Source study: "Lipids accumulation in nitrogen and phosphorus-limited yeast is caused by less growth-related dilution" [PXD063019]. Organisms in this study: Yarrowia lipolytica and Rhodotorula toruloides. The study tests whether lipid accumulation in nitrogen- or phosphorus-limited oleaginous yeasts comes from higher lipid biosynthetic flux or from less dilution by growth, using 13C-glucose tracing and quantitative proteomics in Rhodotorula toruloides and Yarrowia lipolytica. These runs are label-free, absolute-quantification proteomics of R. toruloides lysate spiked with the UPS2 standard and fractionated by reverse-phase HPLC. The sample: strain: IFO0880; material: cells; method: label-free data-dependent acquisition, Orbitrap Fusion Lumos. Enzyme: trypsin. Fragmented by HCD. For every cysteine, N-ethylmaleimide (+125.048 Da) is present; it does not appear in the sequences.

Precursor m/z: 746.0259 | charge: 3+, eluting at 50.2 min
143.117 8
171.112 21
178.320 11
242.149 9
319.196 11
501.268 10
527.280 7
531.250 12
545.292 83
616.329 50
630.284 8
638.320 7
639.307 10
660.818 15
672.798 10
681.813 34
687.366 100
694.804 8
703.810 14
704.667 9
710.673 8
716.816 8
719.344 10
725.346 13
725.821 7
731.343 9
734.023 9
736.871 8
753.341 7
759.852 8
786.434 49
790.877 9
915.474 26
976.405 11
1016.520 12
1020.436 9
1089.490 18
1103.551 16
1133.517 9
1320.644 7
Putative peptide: LGATANQPDAGLSTEVAAPETAK plus an aluminium ion in place of three protons (+23.958 Da), site not determined (90%)
Precursor neutral mass: 2235.056 Da
Peaks accounted for: 143.117 is a2 | 171.112 is b2 | 242.149 is b3 | 319.196 is y3 | 527.280 is y5-H2O | 545.292 is y5 | 616.329 is y6 | 638.320 is b7-H2O | 639.307 is b7-NH3 | 687.366 is y7 | 786.434 is y8 | 790.877 is y16++ | 915.474 is y9 | 1016.520 is y10 | 1020.436 is b11 | 1103.551 is y11 | 1133.517 is b12